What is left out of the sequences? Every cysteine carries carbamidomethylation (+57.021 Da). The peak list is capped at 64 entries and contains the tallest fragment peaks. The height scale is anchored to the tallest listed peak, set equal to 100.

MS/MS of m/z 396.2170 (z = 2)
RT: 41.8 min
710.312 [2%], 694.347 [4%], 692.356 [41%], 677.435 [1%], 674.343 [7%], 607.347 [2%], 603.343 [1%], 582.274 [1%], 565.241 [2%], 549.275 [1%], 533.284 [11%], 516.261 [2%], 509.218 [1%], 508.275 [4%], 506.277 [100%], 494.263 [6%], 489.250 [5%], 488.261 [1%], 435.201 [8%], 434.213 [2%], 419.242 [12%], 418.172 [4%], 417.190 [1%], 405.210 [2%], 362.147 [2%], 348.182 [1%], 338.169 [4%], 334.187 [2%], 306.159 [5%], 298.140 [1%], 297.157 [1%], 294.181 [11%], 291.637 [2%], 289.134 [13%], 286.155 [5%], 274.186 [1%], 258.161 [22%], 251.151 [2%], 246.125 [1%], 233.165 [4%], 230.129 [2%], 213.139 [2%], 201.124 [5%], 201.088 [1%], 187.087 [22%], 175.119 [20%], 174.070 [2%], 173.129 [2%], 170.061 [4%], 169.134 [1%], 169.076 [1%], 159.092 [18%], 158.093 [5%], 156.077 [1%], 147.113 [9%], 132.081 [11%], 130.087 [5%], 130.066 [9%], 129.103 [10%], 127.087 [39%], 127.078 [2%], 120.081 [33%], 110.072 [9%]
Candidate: VWSLMR (0.99)
PTMs: none
Precursor mass error: +4.4 ppm
Matched intensity: 52%
Bonds covered: 5 of 5
Neutral mass: 790.419 Da
Residues whose order the peaks leave open: none
Marked peaks:
- y1-NH3, 158.093
- Imm-W, 159.092
- internal SL-CO, 173.129
- y1, 175.119
- internal SL, 201.124
- a2, 258.161
- b2, 286.155
- y2-NH3, 289.134
- y2, 306.159
- y5-NH3^2, 338.169
- y3, 419.242
- y4-H2O, 488.261
- y4-NH3, 489.250
- y4, 506.277
- y5-H2O, 674.343
- y5, 692.356

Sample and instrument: This one is from Homo sapiens. Protease: trypsin. For these spectra the fragmentation method was HCD.